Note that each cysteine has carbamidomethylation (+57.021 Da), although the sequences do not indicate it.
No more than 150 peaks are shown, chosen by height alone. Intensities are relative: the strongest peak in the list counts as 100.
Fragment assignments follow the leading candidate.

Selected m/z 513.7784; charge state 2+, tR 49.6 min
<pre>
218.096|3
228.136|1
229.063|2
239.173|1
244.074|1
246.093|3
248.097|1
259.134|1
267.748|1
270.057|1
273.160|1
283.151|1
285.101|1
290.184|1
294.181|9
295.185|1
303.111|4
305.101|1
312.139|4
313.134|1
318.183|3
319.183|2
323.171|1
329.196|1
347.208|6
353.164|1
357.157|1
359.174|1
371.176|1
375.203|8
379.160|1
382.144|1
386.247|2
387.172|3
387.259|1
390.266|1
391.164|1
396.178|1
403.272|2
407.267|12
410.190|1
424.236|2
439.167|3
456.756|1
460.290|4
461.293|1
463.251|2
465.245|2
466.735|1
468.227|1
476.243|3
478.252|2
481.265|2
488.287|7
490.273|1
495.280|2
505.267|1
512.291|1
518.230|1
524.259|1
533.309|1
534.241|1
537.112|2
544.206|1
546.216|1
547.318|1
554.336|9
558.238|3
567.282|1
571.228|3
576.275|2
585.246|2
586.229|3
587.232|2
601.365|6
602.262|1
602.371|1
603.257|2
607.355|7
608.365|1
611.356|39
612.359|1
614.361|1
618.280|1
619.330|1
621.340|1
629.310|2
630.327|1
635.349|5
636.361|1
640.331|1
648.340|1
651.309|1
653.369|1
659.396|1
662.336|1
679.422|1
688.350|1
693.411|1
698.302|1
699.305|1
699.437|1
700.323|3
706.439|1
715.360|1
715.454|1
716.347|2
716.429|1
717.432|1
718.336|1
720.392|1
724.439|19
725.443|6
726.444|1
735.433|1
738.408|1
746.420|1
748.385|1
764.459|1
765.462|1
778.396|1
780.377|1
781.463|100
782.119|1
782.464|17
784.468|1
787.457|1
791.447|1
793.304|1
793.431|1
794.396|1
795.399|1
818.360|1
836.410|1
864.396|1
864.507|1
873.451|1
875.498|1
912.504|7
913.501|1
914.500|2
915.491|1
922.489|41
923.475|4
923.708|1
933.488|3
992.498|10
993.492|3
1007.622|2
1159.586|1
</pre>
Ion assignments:
294.181 → y2+
407.267 → y3+
554.336 → y4+
611.356 → y5+
724.439 → y6+
781.463 → y7+
912.504 → y8+
456.756 → y8++
246.093 → b2+
303.111 → b3+
229.063 → b2-NH3+
285.101 → b3-H2O+
603.257 → b6-NH3+
715.360 → b7-H2O+
716.347 → b7-NH3+
218.096 → a2+
505.267 → precursor-NH3++
228.136 → int. GLG
318.183 → int. LGF
359.174 → int. MGLG
375.203 → int. GLGF
295.185 → y2+ isotope
612.359 → y5+ isotope
725.443 → y6+ isotope
726.444 → y6+ 2nd isotope
782.464 → y7+ isotope
913.501 → y8+ isotope
Rank 1: NMGLGFLFK - confident
PTMs: none
Molecular formula: C49H75N11O11S
Theoretical neutral mass: 1025.5368 Da
Error: +5.3 ppm
Share of listed intensity explained: 54%
Observed mass: 1025.542 Da

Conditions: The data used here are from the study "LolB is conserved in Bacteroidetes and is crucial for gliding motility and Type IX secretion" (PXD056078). Sample origin: Flavobacterium johnsoniae. Cleaved with trypsin. For these measurements the instrument was timsTOF Pro.